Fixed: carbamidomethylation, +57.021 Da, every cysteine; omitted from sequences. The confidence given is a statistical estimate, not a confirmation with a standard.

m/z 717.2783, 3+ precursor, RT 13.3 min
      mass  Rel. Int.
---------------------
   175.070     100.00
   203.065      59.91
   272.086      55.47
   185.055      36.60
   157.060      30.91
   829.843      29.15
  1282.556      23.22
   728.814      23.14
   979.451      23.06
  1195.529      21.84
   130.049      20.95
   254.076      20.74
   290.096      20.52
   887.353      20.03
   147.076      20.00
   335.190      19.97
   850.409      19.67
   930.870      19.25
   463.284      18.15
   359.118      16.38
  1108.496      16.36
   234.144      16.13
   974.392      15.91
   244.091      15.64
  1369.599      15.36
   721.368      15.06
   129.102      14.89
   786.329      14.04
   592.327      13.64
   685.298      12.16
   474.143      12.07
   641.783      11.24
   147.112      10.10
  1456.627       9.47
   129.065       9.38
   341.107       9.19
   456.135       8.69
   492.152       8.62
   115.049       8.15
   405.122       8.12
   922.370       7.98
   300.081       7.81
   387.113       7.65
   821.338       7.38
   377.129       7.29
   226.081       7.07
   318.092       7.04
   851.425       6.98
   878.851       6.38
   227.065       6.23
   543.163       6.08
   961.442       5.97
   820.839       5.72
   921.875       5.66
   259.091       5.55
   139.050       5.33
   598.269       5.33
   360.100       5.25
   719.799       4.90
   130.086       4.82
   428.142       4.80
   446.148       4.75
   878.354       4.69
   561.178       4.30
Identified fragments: 129.10: y1-H2O; 130.09: y1-NH3; 147.11: y1; 175.07: a2; 185.06: b2-H2O; 203.07: b2; 234.14: y2; 259.09: int. EE; 272.09: b3-H2O; 290.10: b3; 300.08: int. DSD-H2O; 318.09: int. DSD; 335.19: y3; 359.12: b4-H2O; 377.13: b4; 405.12: int. SDSD; 463.28: y4; 474.14: b5-H2O; 492.15: b5; 561.18: b6-H2O; 592.33: y5; 598.27: y10²⁺; 641.78: y11²⁺; 685.30: y12²⁺; 721.37: y6; 728.81: y13²⁺; 786.33: y14²⁺; 820.84: y15-H2O²⁺; 821.34: y15-H2O²⁺ isotope; 829.84: y15²⁺; 850.41: y7; 878.35: y16-H2O²⁺; 878.85: y16-NH3²⁺; 887.35: y16²⁺; 921.88: y17-H2O²⁺; 922.37: y17-H2O²⁺ isotope; 930.87: y17²⁺; 961.44: y8-H2O; 974.39: y18²⁺; 979.45: y8; 1108.50: y9; 1195.53: y10; 1282.56: y11; 1369.60: y12; 1456.63: y13
Peptide call: DSSSDSDSSSSEEEEEKTSK [near certain]
Modifications: none
Calculated monoisotopic mass: 2148.8302 Da
Precursor mass error: -8.0 ppm
Matched intensity: 79%
Source protein: Nucleolar and coiled-body phosphoprotein 1 (NOLC1, Q14978)
Residues: 468-487
Protein's organism: Homo sapiens
Neutral mass: 2148.813 Da
Residues whose order the peaks leave open: D1-S2

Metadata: The sample under study is from Homo sapiens. Sample conditions: strain: A549; material: cell lysate immunoprecipitate; extract: anti-FLAG immunoprecipitation. The peptides come from proteins digested with trypsin. Spectra from Orbitrap Exploris 480, fragmentation method HCD.